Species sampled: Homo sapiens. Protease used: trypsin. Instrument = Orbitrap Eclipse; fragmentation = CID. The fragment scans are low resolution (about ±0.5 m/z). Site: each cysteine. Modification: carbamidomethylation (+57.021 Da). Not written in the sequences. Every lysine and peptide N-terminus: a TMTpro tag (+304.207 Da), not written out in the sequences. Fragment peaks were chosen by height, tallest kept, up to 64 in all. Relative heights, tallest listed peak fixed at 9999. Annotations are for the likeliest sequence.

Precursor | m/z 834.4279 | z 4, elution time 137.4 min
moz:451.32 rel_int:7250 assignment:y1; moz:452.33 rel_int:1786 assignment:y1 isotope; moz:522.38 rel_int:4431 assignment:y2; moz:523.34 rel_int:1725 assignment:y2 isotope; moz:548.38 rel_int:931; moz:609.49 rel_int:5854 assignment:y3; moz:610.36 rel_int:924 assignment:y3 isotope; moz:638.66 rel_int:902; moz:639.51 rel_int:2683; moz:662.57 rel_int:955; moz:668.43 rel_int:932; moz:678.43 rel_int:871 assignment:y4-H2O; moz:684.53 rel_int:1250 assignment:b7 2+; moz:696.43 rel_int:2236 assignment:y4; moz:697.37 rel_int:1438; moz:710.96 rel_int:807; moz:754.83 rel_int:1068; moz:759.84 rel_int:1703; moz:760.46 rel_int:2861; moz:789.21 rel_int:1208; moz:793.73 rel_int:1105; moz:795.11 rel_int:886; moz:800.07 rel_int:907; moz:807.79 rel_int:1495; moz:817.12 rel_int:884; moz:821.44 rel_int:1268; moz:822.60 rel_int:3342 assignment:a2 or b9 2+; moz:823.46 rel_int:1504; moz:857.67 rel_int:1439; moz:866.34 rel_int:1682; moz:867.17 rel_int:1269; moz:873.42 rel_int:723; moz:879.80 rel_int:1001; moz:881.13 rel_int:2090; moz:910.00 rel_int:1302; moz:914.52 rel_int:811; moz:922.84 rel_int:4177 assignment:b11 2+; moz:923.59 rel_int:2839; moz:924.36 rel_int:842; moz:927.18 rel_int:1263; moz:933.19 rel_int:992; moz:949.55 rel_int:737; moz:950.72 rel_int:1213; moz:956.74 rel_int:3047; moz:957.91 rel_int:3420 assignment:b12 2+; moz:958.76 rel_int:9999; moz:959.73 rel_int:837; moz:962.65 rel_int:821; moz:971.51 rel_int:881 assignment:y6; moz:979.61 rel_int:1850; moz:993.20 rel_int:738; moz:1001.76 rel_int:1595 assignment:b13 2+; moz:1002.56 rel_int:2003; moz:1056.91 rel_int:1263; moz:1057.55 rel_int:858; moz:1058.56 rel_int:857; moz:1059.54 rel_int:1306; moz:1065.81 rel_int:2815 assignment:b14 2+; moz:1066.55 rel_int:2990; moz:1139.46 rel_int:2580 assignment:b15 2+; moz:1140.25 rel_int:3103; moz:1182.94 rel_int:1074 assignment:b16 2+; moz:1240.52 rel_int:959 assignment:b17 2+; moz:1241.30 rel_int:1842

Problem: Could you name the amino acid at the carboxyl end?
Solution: K = lysine.

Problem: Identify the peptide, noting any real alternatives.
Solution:
* IKSGEEDFESLASQFSDCSSAK (0.99)

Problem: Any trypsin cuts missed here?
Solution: Missed cleavage count: 1; located after K2.

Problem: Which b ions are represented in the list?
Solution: b7, b11, b12, b13, b14, b15, b16 and b17.

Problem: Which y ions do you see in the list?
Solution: y1, y2, y3, y4 and y6.